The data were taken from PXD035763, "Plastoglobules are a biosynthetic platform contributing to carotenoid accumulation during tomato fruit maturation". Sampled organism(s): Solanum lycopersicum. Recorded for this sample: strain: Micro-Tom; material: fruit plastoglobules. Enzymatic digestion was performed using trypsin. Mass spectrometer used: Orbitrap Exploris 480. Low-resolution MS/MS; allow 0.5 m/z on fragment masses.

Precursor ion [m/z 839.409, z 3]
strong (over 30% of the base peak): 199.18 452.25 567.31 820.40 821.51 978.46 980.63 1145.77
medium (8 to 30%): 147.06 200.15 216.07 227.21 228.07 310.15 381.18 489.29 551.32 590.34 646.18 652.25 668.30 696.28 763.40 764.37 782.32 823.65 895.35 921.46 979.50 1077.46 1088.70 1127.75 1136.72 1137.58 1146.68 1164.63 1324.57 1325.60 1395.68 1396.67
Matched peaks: 147.06 = y1+ +K; 310.15 = y2+ +Y; 381.18 = y3+ +A; 452.25 = y4+ +A; 567.31 = y5+ +D; 763.40 = y7+ +PV; 820.40 = y8+ +G; 921.46 = y9+ +T; 978.46 = y10+ +G; 1077.46 = y11+ +V; 1164.63 = y12+ +S; 1324.57 = y13+ +C[Carbamidomethyl]; 1395.68 = y14+ +A; 823.65 = y16++ +HI; 980.63 = y19++ +GQE; 1088.70 = y21++ +TD; 1145.77 = y22++ +N; 227.21 = b2+ +LI; 1136.72 = y22-H2O++; 199.18 = a2+; 668.30 = b12-NH3++ or b12-H2O++; 764.37 = y7+ isotope; 979.50 = y10+ isotope; 1396.67 = y14+ isotope
ID: LINTDGQEHIAC[Carbamidomethyl]SVGTGPVDAAYK
Confidence: 99%
Calculated monoisotopic mass: 2515.2013 Da
Cleavages seen: 17 of 23
Protein's organism: Solanum lycopersicum
Measured neutral mass: 2515.205 Da
Order not fixed by the main ion series: T4-D5, G6-E8, H9-I10, P18-V19